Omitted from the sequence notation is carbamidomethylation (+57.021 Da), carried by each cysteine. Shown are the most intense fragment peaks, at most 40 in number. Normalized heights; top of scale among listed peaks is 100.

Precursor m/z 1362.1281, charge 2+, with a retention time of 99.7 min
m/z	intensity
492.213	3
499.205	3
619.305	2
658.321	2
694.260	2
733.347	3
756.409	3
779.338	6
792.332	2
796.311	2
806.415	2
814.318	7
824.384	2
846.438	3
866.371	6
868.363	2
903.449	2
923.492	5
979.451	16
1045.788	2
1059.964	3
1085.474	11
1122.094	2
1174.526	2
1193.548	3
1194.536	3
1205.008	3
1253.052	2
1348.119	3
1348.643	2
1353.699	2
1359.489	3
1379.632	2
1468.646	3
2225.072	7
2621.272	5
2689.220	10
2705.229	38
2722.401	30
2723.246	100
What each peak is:
499.205	b5
619.305	y5
779.338	y6
814.318	b8-H2O
866.371	y7
979.451	y8
1085.474	b11-H2O
1174.526	b12
1193.548	y10
1379.632	y11
2225.072	y20
2723.246	precursor
Match: [Gln->pyro-Glu]-QGCVAMTTGTLAGLWDVLSCTNQEK
Confidence: 0.90
Intensity explained: 53%; Cleavages seen: 8 of 24; Order taken from the database: Q1-A5, M6-A12, G13-L14, D16-V17, T21-K25

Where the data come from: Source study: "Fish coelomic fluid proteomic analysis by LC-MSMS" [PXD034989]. Enzymatic digestion was performed using trypsin. The spectra were recorded on timsTOF Pro.